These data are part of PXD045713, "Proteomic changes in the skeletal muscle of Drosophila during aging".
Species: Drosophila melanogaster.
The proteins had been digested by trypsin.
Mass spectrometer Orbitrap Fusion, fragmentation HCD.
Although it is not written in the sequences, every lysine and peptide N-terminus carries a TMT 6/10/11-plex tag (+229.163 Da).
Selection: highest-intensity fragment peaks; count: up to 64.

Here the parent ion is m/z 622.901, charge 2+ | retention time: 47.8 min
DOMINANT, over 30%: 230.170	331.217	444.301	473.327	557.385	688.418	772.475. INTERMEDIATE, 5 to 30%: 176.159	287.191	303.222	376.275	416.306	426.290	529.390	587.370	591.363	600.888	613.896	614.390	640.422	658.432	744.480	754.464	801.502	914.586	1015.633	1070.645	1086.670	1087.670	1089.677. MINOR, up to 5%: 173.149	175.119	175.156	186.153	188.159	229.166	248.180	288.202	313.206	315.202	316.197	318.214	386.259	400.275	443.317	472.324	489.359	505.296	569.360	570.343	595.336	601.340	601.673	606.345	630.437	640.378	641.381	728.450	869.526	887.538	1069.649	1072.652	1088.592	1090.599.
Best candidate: TIITNPK, confident
Mods: only the fixed ones
Molecular formula: C51[13C]8H103N11[15N]2O15
Calculated mass: 1243.7906 Da
Intensity explained: 74%
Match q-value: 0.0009
Fragment matches:
mz,ion
376.275,y1
473.327,y2
587.370,y3
688.418,y4
801.502,y5
914.586,y6
331.217,b1
444.301,b2
557.385,b3
658.432,b4
772.475,b5
869.526,b6
569.360,y3-H2O
570.343,y3-NH3
426.290,b2-H2O
640.422,b4-H2O
754.464,b5-H2O
303.222,a1
416.306,a2
529.390,a3
630.437,a4
744.480,a5
613.896,parent-H2O++
614.390,parent-NH3++
230.170,whole tag